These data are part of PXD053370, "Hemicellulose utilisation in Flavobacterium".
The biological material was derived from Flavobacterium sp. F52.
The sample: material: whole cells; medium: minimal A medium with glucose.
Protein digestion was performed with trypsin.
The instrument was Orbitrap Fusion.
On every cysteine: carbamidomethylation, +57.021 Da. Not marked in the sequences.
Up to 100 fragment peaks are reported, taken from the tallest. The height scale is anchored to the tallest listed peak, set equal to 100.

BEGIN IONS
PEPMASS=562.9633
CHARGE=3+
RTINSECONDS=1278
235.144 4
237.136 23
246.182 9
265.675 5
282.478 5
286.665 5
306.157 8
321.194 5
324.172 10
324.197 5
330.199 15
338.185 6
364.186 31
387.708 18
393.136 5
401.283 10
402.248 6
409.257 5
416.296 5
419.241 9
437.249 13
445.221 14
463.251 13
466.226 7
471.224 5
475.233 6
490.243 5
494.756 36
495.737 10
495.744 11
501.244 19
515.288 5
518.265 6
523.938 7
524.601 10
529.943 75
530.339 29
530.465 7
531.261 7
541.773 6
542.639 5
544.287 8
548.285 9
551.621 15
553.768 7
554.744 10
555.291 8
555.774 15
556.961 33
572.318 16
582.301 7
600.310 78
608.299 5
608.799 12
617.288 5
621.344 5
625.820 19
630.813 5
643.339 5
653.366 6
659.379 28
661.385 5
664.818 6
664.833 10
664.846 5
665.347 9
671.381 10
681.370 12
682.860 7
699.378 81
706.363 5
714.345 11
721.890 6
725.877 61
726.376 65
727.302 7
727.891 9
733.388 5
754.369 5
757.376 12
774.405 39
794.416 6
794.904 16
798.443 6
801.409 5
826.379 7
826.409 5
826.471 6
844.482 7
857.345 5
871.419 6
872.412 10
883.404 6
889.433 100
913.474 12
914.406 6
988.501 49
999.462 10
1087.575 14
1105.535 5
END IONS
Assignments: 416.296 [y3], 530.339 [y4], 265.675 [y4(2+)], 659.379 [y5], 330.199 [y5(2+)], 774.405 [y6], 387.708 [y6(2+)], 889.433 [y7], 445.221 [y7(2+)], 988.501 [y8], 494.756 [y8(2+)], 1087.575 [y9], 544.287 [y9(2+)], 625.820 [y10(2+)], 725.877 [y12(2+)], 794.416 [y13(2+)], 529.943 [y13(3+)], 237.136 [b2], 437.249 [b4], 600.310 [b5], 699.378 [b6], 798.443 [b7], 913.474 [b8], 714.345 [b12(2+)], 321.194 [y5-H2O(2+)], 757.376 [y6-NH3], 871.419 [y7-H2O], 872.412 [y7-NH3], 306.157 [b3-H2O], 419.241 [b4-H2O], 582.301 [b5-H2O], 681.370 [b6-H2O], 409.257 [a4], 572.318 [a5], 671.381 [a6], 556.961 [precursor-H2O(3+)], 364.186 [internal SIY], 463.251 [internal SIYV], 501.244 [internal HSIY], 726.376 [y12(2+) isotope]
Peptide: VHSIYVVDDENRLK
Confidence: very strong, 99%
Monoisotopic mass: 1685.8737 Da; Mass error: -3.3 ppm; Bond coverage: 11 of 13; Observed mass: 1685.868 Da; Residues the ladder does not order: S3-I4, L13-K14